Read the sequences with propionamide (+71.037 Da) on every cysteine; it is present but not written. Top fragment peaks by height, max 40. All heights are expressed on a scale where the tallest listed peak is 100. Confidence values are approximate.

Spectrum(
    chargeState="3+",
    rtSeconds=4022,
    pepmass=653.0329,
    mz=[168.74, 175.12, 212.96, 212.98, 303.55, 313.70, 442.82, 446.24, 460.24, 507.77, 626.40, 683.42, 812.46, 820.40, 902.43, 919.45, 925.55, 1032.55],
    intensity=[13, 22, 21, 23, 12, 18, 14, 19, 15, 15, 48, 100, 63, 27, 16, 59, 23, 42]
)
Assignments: 175.12 y1 +R, 626.40 y6, 313.70 y6++, 683.42 y7 +G, 812.46 y8 +E, 925.55 y9 +L, 820.40 b7, 919.45 b8 +V, 460.24 b8++, 1032.55 b9 +L, 902.43 b8-NH3, 507.77 b9-H2O++
What it could be: {"QISRDYGVLLEGPGLALR": "90%"}
Mods: none | Elemental formula: C87H145N25O26 | Mass error: -1.2 ppm | Matched intensity: 81% | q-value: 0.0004 | Protein match: Thioredoxin-dependent peroxide reductase, mitochondrial (PRDX3, P35705) | Measured neutral mass: 1956.077 Da

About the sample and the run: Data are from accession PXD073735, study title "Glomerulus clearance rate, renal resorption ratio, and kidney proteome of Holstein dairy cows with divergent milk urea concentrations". The material is from Bos taurus. Recorded for this sample: strain: German Holstein; material: kidney cortex and medulla; medium: total mixed ration, 15% crude protein. Digestion was done with trypsin. The measurements were made on Q Exactive HF.